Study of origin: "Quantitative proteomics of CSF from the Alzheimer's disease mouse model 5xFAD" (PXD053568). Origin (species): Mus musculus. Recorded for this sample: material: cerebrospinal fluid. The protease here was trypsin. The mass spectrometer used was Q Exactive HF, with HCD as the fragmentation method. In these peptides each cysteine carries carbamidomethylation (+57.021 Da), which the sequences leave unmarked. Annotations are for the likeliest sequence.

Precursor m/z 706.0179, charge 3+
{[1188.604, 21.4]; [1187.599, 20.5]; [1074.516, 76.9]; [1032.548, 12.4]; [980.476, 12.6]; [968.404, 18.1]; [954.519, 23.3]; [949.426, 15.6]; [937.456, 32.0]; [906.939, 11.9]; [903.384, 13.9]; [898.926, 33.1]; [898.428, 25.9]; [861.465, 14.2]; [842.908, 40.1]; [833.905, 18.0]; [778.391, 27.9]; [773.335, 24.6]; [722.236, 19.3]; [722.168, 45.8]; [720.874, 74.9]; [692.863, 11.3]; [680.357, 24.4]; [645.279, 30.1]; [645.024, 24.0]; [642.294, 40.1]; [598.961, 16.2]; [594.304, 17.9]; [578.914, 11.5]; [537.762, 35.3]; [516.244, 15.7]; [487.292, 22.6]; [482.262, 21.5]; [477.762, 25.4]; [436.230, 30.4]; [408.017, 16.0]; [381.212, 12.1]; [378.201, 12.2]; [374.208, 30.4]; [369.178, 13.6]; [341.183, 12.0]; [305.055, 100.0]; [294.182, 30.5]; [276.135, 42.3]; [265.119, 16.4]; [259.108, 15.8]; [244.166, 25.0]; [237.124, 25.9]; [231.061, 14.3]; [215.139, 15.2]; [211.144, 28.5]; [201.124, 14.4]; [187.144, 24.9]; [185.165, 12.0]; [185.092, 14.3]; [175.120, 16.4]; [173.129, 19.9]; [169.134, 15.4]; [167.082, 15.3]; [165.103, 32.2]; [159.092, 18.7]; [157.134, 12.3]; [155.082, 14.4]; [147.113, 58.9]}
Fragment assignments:
y1+ +R 175.12
y4+ +GGF 436.23
y6+ +MI 680.36
y8+ +QE 937.46
y9+ +H 1074.52
y9++ 537.76
y10+ +I 1187.60
y10++ 594.30
y13++ +GPV 720.87
y14++ +D 778.39
y15++ +E 842.91
y16++ +Q 906.94
y17++ +F 980.48
y15-H2O++ 833.91
y16-NH3++ 898.43
int. DGPV 369.18
y16-NH3++ isotope 898.93
y10+ isotope 1188.60
Plausible peptides:
1. GVFQEDGPVIHQEMIGGFR 99%
Elemental formula: C94H142N26O28S; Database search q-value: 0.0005; Organism: Mus musculus; Precursor neutral mass: 2115.032 Da; Termini: one end was not made by the enzyme; Order not fixed by the main ion series: G1-V2, G7-V9, Q12-E13, M14-I15, G16-F18